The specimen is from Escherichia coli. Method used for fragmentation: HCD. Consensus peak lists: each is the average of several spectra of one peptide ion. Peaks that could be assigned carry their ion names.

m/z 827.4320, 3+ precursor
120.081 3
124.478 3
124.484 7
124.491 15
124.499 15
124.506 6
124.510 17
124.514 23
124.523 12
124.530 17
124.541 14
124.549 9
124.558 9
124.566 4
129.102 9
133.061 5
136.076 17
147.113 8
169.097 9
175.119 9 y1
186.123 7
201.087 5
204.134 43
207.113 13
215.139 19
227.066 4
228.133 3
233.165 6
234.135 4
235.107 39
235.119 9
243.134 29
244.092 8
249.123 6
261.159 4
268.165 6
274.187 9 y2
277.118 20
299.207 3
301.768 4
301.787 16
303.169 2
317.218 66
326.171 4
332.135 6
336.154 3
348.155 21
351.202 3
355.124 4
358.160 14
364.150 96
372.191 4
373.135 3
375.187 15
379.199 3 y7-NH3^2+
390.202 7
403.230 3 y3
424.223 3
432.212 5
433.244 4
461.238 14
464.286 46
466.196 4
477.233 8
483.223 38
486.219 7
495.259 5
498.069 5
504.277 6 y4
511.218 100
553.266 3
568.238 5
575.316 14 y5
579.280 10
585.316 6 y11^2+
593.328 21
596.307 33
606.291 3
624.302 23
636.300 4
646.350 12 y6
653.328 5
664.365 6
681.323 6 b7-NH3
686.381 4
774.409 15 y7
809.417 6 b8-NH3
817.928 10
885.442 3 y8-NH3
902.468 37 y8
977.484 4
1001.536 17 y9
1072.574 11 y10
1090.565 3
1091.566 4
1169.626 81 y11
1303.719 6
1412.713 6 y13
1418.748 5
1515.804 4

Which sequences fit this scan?
Q(-17.03)AMILGTKLEDQPAVQQAATEVR
Estimated confidence: 99%

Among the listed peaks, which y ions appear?
y1, y2, y3, y4, y5, y6, y7, y8, y9, y10, y11 and y13.